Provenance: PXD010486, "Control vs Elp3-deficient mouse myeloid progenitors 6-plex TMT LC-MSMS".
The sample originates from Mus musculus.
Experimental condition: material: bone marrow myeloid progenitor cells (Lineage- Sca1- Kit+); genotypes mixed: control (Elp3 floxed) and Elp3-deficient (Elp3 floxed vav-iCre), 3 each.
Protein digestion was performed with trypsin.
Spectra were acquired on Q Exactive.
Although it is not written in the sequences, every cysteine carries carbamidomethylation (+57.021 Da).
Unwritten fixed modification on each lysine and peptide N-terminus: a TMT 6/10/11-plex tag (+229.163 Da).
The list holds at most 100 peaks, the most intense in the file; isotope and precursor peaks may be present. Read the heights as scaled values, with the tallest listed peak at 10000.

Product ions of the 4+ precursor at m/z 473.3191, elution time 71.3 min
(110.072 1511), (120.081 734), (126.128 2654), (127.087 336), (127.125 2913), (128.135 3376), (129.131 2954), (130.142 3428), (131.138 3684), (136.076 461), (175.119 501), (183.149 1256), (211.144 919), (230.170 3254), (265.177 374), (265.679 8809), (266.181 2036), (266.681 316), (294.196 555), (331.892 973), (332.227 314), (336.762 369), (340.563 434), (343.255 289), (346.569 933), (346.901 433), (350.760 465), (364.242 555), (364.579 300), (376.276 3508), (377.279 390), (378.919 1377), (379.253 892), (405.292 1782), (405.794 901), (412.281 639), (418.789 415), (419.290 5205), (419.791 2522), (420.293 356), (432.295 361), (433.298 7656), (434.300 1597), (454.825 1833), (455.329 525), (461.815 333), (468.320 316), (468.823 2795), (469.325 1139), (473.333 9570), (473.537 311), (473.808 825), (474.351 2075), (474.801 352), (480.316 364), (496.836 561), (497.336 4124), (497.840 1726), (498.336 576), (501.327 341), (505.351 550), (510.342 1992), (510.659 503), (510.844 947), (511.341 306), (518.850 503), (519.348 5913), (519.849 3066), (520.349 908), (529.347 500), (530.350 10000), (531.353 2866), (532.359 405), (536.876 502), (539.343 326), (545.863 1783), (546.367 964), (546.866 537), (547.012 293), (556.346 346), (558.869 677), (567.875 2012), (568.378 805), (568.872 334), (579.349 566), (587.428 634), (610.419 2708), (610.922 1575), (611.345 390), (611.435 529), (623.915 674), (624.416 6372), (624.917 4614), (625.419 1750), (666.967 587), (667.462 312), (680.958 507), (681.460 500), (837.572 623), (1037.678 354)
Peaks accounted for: 110.072 = imm. H, 126.128 = reporter ion, 127.125 = reporter ion, 128.135 = reporter ion, 129.131 = reporter ion, 130.142 = reporter ion, 131.138 = reporter ion, 183.149 = PL-CO internal, 211.144 = PL internal, 230.170 = cleaved tag, 265.679 = y3++, 266.181 = y3++ 13C, 266.681 = y3++ 13C2, 346.569 = b5+++, 346.901 = b5+++ 13C, 350.760 = b2++, 376.276 = y1+, 377.279 = y1+ 13C, 378.919 = b6+++, 379.253 = b6+++ 13C, 419.290 = b3++, 419.791 = b3++ 13C, 420.293 = b3++ 13C2, 433.298 = y2+, 434.300 = y2+ 13C, 468.823 = b4++, 469.325 = b4++ 13C, 510.342 = b5-H2O++, 510.844 = b5-H2O++ 13C, 511.341 = b5-H2O++ 13C2, 519.348 = b5++, 519.849 = b5++ 13C, 520.349 = b5++ 13C2, 530.350 = y3+, 531.353 = y3+ 13C, 532.359 = y3+ 13C2, 558.869 = b6-H2O++, 567.875 = b6++, 568.378 = b6++ 13C, 587.428 = b1+, 624.416 = b7++, 624.917 = b7++ 13C, 625.419 = b7++ 13C2, 680.958 = b8++, 681.460 = b8++ 13C, 837.572 = b3+, 1037.678 = b5+
Best match: KIHVTPLIPGK
Confidence: 99%
PTMs: only the fixed ones
Precursor error: +2.0 ppm
Explained intensity: 70%
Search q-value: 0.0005
From protein: Cleavage stimulation factor subunit 2 tau variant (Cstf2t, Q8C7E9)
Protein positions: 194-204
Precursor neutral mass: 1889.247 Da